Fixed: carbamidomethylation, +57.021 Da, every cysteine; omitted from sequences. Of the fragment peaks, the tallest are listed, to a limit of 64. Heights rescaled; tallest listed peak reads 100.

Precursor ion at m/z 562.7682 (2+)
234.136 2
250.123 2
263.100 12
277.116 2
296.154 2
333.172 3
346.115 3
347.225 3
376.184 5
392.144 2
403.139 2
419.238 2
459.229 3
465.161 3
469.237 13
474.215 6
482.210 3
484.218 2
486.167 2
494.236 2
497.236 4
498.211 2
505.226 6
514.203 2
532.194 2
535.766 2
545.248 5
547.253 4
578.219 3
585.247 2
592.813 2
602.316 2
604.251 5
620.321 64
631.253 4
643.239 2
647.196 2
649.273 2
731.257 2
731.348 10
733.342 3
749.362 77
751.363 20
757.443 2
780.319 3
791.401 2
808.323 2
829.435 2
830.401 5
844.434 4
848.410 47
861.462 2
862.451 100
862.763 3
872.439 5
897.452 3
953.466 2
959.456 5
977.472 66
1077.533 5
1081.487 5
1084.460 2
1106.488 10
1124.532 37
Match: FDLEGSELSK
Reliability: high
Monoisotopic mass: 1123.5397 Da; Precursor error: -15.9 ppm; Explained intensity: 64%; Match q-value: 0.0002; Source protein: Uncharacterized protein (PDIGIT_LOCUS920, A0A9W4XJZ1); Location: 220-229; Observed mass: 1123.522 Da
Ions assigned: 862.451 y_8; 749.362 y_7; 977.472 y_9; 620.321 y_6; 1124.532 parent; 263.100 b_2; 731.348 y_7-H2O; 505.226 b_4; 376.184 b_3; 959.456 y_9-H2O; 844.434 y_8-H2O; 347.225 y_3; 649.273 b_6; 602.316 y_6-H2O

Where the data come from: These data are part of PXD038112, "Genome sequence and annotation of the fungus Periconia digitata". Sample source (organism): Periconia digitata. Cleavage enzyme: trypsin. MS/MS acquired on timsTOF Pro.